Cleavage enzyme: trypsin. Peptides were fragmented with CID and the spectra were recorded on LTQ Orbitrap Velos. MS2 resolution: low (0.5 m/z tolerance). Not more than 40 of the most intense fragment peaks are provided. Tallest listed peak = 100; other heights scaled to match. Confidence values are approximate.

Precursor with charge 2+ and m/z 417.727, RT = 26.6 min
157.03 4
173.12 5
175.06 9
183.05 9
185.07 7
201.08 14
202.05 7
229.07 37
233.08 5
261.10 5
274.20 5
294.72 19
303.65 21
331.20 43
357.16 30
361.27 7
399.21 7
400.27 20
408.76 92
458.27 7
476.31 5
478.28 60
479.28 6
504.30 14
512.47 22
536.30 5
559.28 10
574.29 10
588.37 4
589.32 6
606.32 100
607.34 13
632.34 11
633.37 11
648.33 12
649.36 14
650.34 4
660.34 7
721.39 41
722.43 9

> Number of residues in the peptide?
It has 7 residues.

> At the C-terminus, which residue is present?
Arginine (R).

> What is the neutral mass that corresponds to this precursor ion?
First m/z − 1.00728, then × 2: 833.439 Da.

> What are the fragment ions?
606.32 -> y5; 408.76 -> precursor-H2O++; 478.28 -> y4; 331.20 -> y3; 721.39 -> y6; 229.07 -> b2; 357.16 -> b3; 303.65 -> y5++; 504.30 -> b4; 201.08 -> a2; 607.34 -> y5 isotope; 632.34 -> a6; 722.43 -> y6 isotope; 175.06 -> y1; 361.27 -> y6++; 660.34 -> b6; 479.28 -> y4 isotope; 589.32 -> y5-NH3; 476.31 -> a4; 274.20 -> y2; 588.37 -> y5-H2O; 157.03 -> y1-H2O

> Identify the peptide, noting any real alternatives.
IDQFGVR
Certainty: firm
Alternatives: nothing close

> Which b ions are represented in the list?
b2, b3, b4 and b6.